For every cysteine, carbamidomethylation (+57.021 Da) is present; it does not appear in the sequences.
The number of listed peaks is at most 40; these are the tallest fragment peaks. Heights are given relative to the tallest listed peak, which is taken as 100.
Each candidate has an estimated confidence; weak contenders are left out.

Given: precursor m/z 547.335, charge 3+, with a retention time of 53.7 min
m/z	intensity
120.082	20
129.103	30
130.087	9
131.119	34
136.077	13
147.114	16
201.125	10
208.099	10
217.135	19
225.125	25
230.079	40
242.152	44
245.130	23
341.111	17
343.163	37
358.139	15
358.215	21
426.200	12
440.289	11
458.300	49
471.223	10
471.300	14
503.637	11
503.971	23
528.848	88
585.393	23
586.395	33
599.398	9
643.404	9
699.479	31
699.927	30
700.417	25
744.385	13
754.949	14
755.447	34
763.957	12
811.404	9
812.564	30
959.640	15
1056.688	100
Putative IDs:
  IQNDLPFLLKPTLK: high
Mods: none
Cleavages seen: 10 of 13
From protein: Protocadherin beta-5 (PCDHB5, Q9Y5E4)
Location: 384-397
Taxon: Homo sapiens
Neutral mass: 1638.983 Da
Annotation:
120.082	20	imm. F
129.103	30	y1-H2O
130.087	9	y1-NH3
131.119	34	?
136.077	13	?
147.114	16	y1
201.125	10	?
208.099	10	?
217.135	19	PF-CO internal
225.125	25	b2-NH3
230.079	40	ND internal
242.152	44	b2
245.130	23	PF internal
341.111	17	?
343.163	37	NDL internal
358.139	15	QND internal
358.215	21	LPF internal
426.200	12	?
440.289	11	y4-H2O
458.300	49	y4
471.223	10	b4
471.300	14	LPFL internal
503.637	11	?
503.971	23	?
528.848	88	y9²⁺
585.393	23	y10²⁺
586.395	33	y5
599.398	9	PFLLK internal
643.404	9	?
699.479	31	y6
699.927	30	y12²⁺
700.417	25	?
744.385	13	?
754.949	14	y13-H2O²⁺
755.447	34	y13-NH3²⁺
763.957	12	y13²⁺
811.404	9	b7-NH3
812.564	30	y7
959.640	15	y8
1056.688	100	y9

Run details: The sample material stems from Homo sapiens. Fragmentation method: HCD.